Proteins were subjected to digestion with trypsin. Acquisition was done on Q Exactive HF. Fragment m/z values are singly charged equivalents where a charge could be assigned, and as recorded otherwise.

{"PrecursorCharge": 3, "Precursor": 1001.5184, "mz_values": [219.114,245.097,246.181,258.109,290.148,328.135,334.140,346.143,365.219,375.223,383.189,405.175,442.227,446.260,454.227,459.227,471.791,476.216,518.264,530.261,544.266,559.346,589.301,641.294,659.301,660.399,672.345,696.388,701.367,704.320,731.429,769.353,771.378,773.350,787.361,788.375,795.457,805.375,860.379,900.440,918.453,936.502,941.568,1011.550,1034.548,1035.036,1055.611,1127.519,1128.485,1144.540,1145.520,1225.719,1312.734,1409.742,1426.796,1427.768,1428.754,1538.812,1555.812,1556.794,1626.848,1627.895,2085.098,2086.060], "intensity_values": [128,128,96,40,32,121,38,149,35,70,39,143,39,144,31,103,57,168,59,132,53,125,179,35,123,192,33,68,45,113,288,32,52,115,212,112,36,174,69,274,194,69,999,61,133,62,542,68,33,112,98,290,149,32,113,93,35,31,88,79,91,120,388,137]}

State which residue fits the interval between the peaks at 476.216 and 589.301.
That is a gap of 113.085, so it matches leucine or isoleucine (L/I) (residue mass 113.084).

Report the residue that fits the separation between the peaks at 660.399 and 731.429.
The match is alanine (A): gap 71.030, residue mass 71.037.

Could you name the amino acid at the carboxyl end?
K = lysine.

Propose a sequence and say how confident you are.
AFADALDTIPM(ox)TLAENSGLNPIATLAEVK
Reliability: 99%

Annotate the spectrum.
941.568 y9
1055.611 y10
2085.098 y20
1225.719 y12
731.429 y7
900.440 b9-H2O
787.361 b8-H2O
918.453 b9
660.399 y6
589.301 b6
805.375 b8
476.216 b5
1312.734 y13
346.143 PM(ox)T internal
446.260 y4
405.175 b4
1034.548 y20-NH3^2+
530.261 PM(ox)TLA internal
219.114 b2
245.097 PM(ox) internal
559.346 y5
328.135 PM(ox)T-H2O internal
704.320 b7
1426.796 y14
1144.540 b11-H2O
459.227 TIPM(ox) internal
246.181 y2
1626.848 y16
1555.812 y15
375.223 y3
258.109 ADA internal
334.140 FAD internal
290.148 b3
1409.742 y14-NH3
1538.812 y15-NH3

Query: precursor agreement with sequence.
By calculation the m/z is 1001.5179, which means an error of +0.5 ppm.